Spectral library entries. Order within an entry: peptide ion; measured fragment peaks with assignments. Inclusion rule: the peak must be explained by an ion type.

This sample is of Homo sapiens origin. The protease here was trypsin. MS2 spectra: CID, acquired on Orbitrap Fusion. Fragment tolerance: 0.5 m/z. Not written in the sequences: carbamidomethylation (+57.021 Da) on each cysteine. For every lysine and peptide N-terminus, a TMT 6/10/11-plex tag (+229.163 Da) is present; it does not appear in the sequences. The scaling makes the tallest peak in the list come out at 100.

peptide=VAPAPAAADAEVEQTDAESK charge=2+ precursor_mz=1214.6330
#1 376.4 / 19.7 (y1)
#2 400.3 / 41.4 (b2)
#3 463.2 / 62.3 (y2)
#4 540.4 / 35.5 (a4)
#5 568.3 / 56.0 (b4)
#6 663.4 / 45.0 (y4)
#7 879.4 / 32.2 (y6)
#8 931.3 / 60.3 (y16²⁺)
#9 990.4 / 17.4 (y7-NH3)
#10 993.6 / 100.0 (b9)
#11 994.6 / 42.1 (b9+i)
#12 1015.5 / 17.7 (y18²⁺)
#13 1050.8 / 50.1 (y19²⁺)
#14 1193.5 / 30.4 (b11)
#15 1235.5 / 21.9 (y9)
#16 1292.7 / 28.9 (b12)
#17 1421.8 / 20.1 (b13)
#18 1435.7 / 61.5 (y11)
#19 1550.7 / 24.0 (y12)
#20 1622.0 / 16.1 (y13)
#21 1622.9 / 17.2 (y13+i)
#22 1766.0 / 59.2 (b16)
#23 1766.8 / 61.4 (b16+i)
#24 1836.8 / 16.3 (b17)
#25 1860.9 / 36.7 (y16)
#26 1862.0 / 51.1 (y16+i)
Match confidence: 99%